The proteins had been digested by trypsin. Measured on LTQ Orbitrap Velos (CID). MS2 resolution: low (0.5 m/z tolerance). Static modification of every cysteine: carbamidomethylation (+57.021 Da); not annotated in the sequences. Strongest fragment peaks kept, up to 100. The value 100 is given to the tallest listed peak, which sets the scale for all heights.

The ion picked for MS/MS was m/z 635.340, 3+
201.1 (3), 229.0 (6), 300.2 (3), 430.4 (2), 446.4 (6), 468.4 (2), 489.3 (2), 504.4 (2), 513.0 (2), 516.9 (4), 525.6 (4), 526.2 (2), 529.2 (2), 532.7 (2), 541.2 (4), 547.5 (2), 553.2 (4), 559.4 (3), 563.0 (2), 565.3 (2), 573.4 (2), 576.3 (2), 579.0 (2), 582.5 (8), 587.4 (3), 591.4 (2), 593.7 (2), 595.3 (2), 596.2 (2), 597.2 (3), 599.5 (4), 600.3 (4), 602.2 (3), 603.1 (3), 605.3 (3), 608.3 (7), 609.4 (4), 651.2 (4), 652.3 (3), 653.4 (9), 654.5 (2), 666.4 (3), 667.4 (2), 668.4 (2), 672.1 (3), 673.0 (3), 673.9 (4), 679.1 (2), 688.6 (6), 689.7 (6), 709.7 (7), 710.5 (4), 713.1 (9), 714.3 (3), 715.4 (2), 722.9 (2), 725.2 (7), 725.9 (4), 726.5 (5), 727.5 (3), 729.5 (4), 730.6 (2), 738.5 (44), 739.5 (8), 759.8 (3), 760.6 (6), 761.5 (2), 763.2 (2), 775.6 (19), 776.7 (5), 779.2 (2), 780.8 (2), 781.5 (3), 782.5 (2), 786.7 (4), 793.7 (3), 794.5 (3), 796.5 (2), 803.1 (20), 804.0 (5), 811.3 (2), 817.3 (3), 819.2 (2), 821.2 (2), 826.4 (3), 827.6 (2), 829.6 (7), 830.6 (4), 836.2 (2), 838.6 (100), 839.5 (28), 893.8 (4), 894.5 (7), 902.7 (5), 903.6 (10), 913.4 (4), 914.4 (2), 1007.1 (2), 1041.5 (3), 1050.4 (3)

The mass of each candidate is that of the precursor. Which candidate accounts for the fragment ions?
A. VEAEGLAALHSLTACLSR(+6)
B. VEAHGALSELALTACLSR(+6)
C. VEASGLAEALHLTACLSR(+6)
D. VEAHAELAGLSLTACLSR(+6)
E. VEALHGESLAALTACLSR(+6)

Answer: A
Matched fragment ions of the b and y series: 18 for A, 14 for B, 13 for C, 12 for D and 13 for E.

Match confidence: secure
Peak annotations: 229.0 (b2); 300.2 (b3); 541.2 (y4); 653.4 (y12(2+)); 713.1 (y6); 714.3 (y6 M+1); 738.5 (y14(2+)); 803.1 (y15(2+)); 826.4 (y7); 838.6 (y16(2+)); 913.4 (y8); 914.4 (y8 M+1)